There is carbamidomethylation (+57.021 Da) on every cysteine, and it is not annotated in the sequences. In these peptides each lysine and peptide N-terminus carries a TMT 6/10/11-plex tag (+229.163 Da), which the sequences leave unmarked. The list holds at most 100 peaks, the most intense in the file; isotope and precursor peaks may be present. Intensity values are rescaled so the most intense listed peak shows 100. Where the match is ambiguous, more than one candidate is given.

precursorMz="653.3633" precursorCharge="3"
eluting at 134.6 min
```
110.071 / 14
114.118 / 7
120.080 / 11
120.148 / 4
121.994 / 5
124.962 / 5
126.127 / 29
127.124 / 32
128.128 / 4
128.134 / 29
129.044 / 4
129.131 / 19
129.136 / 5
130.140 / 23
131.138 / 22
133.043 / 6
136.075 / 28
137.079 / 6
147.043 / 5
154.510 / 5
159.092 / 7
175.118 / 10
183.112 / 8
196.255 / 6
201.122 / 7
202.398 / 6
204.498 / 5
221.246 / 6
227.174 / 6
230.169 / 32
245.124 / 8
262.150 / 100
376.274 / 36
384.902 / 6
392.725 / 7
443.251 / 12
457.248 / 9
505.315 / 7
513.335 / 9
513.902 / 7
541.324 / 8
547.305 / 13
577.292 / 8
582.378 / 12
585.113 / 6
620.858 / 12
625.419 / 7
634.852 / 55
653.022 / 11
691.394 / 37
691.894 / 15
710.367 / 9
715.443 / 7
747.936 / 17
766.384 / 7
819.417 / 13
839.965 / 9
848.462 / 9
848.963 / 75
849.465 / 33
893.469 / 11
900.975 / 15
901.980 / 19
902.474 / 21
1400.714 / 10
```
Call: ATRPEELLELLSDSR
Certainty: very strong
Other contenders: none close
Modifications: only the fixed ones
Chemical formula: C81[13C]4H145N22[15N]O29
Calculated monoisotopic mass: 1957.0683 Da
Backbone bonds with an ion: 9 of 14
Protein match: FAST kinase domain-containing protein 4 (TBRG4, A0ABI7XE59)
Position in protein: 80-94
Species: Felis catus
Observed mass: 1957.068 Da
Stretches of unproven order: A1-R3, P4-E5, S12-D13
Fragment annotation:
126.127 reporter ion
127.124 reporter ion
128.128 reporter ion
128.134 reporter ion
129.131 reporter ion
129.136 reporter ion
130.140 reporter ion
131.138 reporter ion
175.118 y1
183.112 internal LS-H2O
201.122 internal LS
227.174 internal LL
230.169 cleaved tag
245.124 y2-NH3
262.150 y2
392.725 b5^2
443.251 internal ELLS
457.248 b6^2
541.324 b3-NH3
577.292 y5
634.852 b9^2
691.394 b10^2
691.894 b10^2 13C
747.936 b11^2
819.417 y7
839.965 b13-H2O^2
848.963 b13^2
849.465 b13^2 13C
1400.714 y12

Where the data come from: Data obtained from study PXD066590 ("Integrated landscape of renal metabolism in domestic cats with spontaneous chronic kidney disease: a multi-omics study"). This sample is of Felis catus origin. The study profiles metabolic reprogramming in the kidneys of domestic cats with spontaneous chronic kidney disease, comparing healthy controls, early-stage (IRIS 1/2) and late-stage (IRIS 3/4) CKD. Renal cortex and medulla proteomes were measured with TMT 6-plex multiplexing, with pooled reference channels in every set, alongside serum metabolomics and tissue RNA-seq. Experimental condition: material: kidney medulla. The digestion used trypsin. Data were collected on Orbitrap Fusion Lumos.